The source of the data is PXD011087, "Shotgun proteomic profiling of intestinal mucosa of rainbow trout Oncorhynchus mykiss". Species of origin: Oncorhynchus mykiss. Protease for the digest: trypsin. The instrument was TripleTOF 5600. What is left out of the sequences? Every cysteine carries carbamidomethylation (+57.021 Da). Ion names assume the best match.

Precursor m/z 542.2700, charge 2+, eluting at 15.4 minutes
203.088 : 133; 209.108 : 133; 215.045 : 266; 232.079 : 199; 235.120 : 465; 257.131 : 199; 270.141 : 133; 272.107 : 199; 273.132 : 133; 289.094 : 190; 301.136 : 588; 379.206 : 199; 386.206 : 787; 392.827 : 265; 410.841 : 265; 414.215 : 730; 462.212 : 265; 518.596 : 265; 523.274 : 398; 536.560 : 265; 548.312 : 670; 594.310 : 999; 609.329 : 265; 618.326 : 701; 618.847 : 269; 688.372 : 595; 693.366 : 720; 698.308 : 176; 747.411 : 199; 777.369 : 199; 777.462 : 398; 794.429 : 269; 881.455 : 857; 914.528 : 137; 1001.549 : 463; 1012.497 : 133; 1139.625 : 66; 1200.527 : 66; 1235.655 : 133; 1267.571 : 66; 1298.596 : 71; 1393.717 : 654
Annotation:
  523.274 y4
  594.310 y5
  693.366 y6
  794.429 y7
  881.455 y8
  1012.497 y9
  203.088 b2
  272.107 b3-H2O
  777.369 b8-H2O
Best match: AMSTVAHPNR [0.99]
Modified residues: none
Elemental formula: C44H74N16O14S
Theoretical neutral mass: 1082.5291 Da
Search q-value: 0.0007
Protein's organism: Oncorhynchus mykiss
Precursor neutral mass: 1082.525 Da
Order not fixed by the main ion series: H7-R10